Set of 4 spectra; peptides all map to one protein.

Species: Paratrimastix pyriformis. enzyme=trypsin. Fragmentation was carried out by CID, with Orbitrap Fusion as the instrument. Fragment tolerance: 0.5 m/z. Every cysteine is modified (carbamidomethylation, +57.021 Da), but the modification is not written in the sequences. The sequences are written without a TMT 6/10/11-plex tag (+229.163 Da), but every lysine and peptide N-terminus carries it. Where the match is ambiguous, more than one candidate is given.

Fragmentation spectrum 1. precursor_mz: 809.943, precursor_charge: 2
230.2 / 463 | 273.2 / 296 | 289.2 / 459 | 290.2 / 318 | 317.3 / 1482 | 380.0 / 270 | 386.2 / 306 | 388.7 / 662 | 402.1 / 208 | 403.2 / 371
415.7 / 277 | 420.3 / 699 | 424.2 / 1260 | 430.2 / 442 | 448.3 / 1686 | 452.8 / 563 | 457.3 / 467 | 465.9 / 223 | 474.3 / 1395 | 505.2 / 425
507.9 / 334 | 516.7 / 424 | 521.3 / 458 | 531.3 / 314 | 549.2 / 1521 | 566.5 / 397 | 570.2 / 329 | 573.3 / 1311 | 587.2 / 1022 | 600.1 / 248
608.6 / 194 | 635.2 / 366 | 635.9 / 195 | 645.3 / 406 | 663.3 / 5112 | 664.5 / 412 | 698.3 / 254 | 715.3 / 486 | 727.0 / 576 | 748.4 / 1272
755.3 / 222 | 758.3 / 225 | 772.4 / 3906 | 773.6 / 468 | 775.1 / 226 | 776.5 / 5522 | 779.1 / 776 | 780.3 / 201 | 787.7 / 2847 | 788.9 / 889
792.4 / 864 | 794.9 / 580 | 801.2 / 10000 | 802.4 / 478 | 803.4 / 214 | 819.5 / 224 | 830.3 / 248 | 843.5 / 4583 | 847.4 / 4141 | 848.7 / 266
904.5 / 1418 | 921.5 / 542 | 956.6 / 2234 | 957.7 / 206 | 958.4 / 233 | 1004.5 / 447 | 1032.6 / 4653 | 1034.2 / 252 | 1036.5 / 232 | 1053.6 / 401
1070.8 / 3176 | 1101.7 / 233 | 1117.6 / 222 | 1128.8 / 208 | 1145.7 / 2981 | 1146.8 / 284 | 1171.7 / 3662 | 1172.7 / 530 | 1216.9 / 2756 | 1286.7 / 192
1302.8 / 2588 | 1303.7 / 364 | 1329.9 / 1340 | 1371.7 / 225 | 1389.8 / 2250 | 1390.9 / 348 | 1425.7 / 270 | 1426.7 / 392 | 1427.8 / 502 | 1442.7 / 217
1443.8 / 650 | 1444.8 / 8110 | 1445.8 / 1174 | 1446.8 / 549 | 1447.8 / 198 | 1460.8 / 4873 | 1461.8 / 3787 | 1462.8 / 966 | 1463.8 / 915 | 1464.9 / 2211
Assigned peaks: 290.2 y2 +DR | 403.2 y3 +I | 474.3 y4 +A | 587.2 y5 +I | 772.4 y7 +GQ | 843.5 y8 +A | 956.6 y9 +L | 1070.8 y10 +N | 1171.7 y11 +T | 1302.8 y12 +M | 317.3 b1 +S | 448.3 b2 +M | 549.2 b3 +T | 663.3 b4 +N | 776.5 b5 +L | 847.4 b6 +A | 904.5 b7 +G | 1032.6 b8 +Q | 1145.7 b9 +I | 1216.9 b10 +A | 1329.9 b11 +I | 1444.8 b12 +D | 273.2 y2-NH3 | 457.3 y4-NH3 | 755.3 y7-NH3 | 1053.6 y10-NH3 | 430.2 b2-H2O | 531.3 b3-H2O | 645.3 b4-H2O | 1426.7 b12-H2O | 1427.8 b12-NH3 | 289.2 a1 | 420.3 a2 | 521.3 a3 | 748.4 a5 | 819.5 a6 | 1004.5 a8 | 1117.6 a9 | 801.2 prec-H2O^2 | 664.5 b4 13C | 773.6 y7 13C | 957.7 y9 13C | 1146.8 b9 13C | 1172.7 y11 13C | 1303.7 y12 13C | 1445.8 b12 13C
Call: SMTNLAGQIAIDR
Conf.: secure, 99%
Runners-up: none

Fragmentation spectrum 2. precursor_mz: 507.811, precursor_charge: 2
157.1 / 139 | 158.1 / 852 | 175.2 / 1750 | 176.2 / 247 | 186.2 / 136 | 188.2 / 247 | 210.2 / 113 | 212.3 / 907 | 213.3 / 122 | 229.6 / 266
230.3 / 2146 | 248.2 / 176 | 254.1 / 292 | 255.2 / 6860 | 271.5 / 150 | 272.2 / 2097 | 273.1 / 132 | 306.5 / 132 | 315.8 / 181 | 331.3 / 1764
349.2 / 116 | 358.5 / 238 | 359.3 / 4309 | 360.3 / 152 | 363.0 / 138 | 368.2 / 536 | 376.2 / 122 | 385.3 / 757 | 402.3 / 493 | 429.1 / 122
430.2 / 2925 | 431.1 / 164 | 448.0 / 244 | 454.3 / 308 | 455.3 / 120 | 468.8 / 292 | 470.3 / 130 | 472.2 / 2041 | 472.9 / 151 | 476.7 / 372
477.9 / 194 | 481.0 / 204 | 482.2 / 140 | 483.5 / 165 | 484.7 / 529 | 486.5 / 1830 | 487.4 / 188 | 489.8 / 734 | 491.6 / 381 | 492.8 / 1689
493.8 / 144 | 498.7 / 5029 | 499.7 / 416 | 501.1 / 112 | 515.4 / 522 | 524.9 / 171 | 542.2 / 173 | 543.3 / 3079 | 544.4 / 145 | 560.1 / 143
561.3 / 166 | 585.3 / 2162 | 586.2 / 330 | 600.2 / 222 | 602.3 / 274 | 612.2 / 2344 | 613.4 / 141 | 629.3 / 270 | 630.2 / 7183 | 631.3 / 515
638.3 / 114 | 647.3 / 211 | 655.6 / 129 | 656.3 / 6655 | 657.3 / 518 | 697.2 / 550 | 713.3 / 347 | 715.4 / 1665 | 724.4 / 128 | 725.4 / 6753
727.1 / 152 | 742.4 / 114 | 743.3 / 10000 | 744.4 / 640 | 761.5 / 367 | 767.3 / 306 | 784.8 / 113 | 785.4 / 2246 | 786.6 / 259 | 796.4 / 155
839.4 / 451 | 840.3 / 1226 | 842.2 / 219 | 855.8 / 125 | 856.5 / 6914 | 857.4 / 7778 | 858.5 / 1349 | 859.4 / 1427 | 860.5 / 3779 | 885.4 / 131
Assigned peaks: 175.2 y1 +R | 272.2 y2 +P | 385.3 y3 +L | 472.2 y4 +S | 585.3 y5 +I | 656.3 y6 +A | 359.3 b1 +E | 430.2 b2 +A | 543.3 b3 +I | 630.2 b4 +S | 743.3 b5 +L | 840.3 b6 +P | 158.1 y1-NH3 | 254.1 y2-H2O | 368.2 y3-NH3 | 454.3 y4-H2O | 612.2 b4-H2O | 725.4 b5-H2O | 331.3 a1 | 402.3 a2 | 515.4 a3 | 602.3 a4 | 715.4 a5 | 498.7 prec-H2O^2 | 360.3 b1 13C | 431.1 b2 13C | 455.3 y4-H2O 13C | 544.4 b3 13C | 586.2 y5 13C | 613.4 b4-H2O 13C | 631.3 b4 13C | 657.3 y6 13C | 744.4 b5 13C
Call: EAISLPR
Conf.: secure, 99%
Runners-up: none

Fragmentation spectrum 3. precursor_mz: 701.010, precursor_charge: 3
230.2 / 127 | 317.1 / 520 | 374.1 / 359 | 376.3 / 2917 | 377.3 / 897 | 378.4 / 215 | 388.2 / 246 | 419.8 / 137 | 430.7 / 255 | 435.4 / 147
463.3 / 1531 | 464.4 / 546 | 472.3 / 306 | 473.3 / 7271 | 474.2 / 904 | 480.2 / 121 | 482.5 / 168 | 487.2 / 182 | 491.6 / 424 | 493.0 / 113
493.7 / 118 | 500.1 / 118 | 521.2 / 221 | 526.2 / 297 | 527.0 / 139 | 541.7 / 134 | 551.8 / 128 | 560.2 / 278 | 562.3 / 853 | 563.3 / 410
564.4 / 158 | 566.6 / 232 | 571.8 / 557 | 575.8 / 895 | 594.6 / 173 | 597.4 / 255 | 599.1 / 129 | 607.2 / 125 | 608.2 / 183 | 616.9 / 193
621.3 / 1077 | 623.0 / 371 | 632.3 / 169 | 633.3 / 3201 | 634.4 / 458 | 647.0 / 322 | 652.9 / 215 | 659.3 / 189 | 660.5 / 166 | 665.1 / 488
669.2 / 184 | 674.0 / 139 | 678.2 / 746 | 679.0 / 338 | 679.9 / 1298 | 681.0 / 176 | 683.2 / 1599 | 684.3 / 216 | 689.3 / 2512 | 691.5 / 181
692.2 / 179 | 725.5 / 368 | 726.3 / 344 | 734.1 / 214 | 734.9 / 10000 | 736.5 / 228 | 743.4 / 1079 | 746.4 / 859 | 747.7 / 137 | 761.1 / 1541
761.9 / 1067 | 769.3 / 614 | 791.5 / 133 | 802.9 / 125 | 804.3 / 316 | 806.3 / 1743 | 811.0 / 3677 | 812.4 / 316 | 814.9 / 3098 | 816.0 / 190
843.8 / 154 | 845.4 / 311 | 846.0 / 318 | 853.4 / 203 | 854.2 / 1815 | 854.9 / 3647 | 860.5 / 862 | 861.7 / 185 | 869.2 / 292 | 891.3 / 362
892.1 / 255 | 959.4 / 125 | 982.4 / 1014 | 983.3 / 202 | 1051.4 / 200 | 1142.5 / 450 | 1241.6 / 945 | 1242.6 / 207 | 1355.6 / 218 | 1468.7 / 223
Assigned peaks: 376.3 y1 +K | 473.3 y2 +P | 633.3 y3 +C | 317.1 y3^2 | 746.4 y4 +L | 860.5 y5 +N | 560.2 y7^2 +CV | 521.2 b2 +CM | 869.2 b5 +SCT | 982.4 b6 +L | 491.6 b6^2 | 1142.5 b7 +C | 571.8 b7^2 | 1241.6 b8 +V | 621.3 b8^2 | 1355.6 b9 +N | 678.2 b9^2 | 1468.7 b10 +L | 734.9 b10^2 | 814.9 b11^2 +C | 377.3 y1 13C | 474.2 y2 13C | 634.4 y3 13C | 983.3 b6 13C | 1242.6 b8 13C
Call: CMSCTLCVNLCPK
Conf.: secure, 99%
Runners-up: none

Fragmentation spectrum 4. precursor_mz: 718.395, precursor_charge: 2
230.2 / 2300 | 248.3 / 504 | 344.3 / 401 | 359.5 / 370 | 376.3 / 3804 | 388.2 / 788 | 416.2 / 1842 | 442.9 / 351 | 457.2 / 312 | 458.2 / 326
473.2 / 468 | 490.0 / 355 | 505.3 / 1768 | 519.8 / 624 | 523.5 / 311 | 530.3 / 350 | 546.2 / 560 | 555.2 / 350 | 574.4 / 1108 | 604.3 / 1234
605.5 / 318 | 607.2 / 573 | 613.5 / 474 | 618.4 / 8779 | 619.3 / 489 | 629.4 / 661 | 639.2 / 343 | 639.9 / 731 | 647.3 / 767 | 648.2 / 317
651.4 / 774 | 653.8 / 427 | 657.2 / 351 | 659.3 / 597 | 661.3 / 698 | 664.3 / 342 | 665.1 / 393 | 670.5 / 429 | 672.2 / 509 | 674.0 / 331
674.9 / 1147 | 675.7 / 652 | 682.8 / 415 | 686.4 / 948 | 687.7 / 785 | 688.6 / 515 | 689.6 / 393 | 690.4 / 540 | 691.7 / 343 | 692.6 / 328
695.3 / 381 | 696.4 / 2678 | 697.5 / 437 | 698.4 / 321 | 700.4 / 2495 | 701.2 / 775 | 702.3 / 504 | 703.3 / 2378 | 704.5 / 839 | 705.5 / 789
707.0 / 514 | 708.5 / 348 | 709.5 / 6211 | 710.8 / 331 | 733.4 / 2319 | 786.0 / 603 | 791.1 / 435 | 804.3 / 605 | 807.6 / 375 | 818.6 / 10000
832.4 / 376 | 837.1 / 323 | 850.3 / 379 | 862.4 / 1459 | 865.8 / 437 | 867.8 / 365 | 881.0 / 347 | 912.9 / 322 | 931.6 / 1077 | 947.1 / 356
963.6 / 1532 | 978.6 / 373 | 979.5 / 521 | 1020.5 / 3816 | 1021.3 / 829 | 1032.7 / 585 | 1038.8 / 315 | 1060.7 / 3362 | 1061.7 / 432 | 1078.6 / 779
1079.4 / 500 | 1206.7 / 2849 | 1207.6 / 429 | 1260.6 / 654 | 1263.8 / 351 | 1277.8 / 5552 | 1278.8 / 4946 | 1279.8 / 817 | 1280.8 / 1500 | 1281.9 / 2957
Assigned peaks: 376.3 y1 +K | 505.3 y2 +E | 618.4 y3 +I | 733.4 y4 +D | 862.4 y5 +E | 963.6 y6 +T | 1020.5 y7 +G | 416.2 b1 +W | 473.2 b2 +G | 574.4 b3 +T | 703.3 b4 +E | 818.6 b5 +D | 931.6 b6 +I | 1060.7 b7 +E | 388.2 a1 | 546.2 a3 | 709.5 prec-H2O^2 | 619.3 y3 13C | 1061.7 b7 13C
Call: WGTEDIEK
Conf.: secure, 99%
Runners-up: none

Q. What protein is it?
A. Kinesin-like protein (PAPYR_8701, A0ABQ8UFJ9).

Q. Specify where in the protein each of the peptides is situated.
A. WGTEDIEK (800-807), SMTNLAGQIAIDR (849-861), CMSCTLCVNLCPK (895-907), EAISLPR (908-914).

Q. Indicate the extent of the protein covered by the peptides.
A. Residue count: 41 covered of 988 total (4%).